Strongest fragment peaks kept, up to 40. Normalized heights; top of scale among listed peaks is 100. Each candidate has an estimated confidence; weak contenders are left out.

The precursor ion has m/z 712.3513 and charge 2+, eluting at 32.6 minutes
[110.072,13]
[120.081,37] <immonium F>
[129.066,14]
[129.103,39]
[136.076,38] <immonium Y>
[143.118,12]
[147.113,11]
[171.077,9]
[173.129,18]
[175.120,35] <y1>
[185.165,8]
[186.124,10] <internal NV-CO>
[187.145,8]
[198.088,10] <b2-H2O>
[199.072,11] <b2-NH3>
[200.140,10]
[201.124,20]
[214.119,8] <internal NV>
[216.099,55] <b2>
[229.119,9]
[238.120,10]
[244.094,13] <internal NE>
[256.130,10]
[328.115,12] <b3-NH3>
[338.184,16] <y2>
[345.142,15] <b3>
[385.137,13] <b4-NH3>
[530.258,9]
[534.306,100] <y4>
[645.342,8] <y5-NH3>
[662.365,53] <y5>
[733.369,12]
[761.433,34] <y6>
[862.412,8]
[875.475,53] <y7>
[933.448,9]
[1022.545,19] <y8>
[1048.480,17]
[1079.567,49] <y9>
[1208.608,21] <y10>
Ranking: {"TNEGFNVQPVYR": "99%"}
PTMs: none
Chemical formula: C63H94N18O20
Intensity explained: 71%
Bond coverage: 9 of 11
Observed mass: 1422.688 Da

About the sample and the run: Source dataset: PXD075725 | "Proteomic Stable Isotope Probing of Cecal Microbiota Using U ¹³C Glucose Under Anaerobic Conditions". Experimental condition: organism: mouse cecal microbiota; treatment: 100% U-13C glucose labelling; medium: deoxygenated M9 medium with 0.3 g/L sodium thioglycolate; setting: anaerobic incubation. Protease: trypsin. Which instrument and fragmentation? Orbitrap Fusion Lumos and HCD.